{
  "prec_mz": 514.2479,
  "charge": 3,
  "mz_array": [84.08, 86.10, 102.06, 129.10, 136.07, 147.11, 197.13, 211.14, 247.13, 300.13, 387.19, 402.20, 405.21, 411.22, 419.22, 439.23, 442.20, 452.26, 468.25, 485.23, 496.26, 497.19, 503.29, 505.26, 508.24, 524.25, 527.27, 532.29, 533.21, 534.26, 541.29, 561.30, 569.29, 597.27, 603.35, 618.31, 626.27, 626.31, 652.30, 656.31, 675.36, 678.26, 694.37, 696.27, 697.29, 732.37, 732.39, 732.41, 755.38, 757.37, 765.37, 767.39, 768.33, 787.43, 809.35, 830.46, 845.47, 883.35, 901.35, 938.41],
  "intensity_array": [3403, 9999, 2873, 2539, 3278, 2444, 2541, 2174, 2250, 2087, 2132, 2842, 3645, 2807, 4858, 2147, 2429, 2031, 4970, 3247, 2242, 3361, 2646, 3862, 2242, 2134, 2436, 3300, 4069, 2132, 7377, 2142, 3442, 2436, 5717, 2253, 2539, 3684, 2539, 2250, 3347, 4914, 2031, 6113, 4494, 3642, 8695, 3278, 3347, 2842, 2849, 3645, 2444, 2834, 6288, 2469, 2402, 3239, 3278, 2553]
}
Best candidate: KC(cam)DEYIEALNTGK (very high)
Modified residues: carbamidomethylation on C2; Formula: C65H105N17O24S; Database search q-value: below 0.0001; From protein: DNA-directed RNA polymerase III subunit RPC1 (POLR3A, O14802); Residues: 723-735; Neutral mass: 1539.722 Da; Order taken from the database: K1-D3, A8-L9, N10-G12
Interpreted peaks: K-NH3 immonium 84.08 | L/I immonium 86.10 | E immonium 102.06 | Y immonium 136.07 | y1 147.11 | y4-NH3 402.20 | y4 419.22 | y9-NH3^2 496.26 | parent-H2O^3 508.24 | b4 533.21 | y10^2 569.29 | y6 603.35 | y11-NH3^2 618.31 | b5-H2O 678.26 | b5 696.27 | y7 732.39 | b6 809.35 | y8 845.47 | b7 938.41

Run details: Derived from Homo sapiens. Proteins were subjected to digestion with trypsin. Instrument = TripleTOF 5600.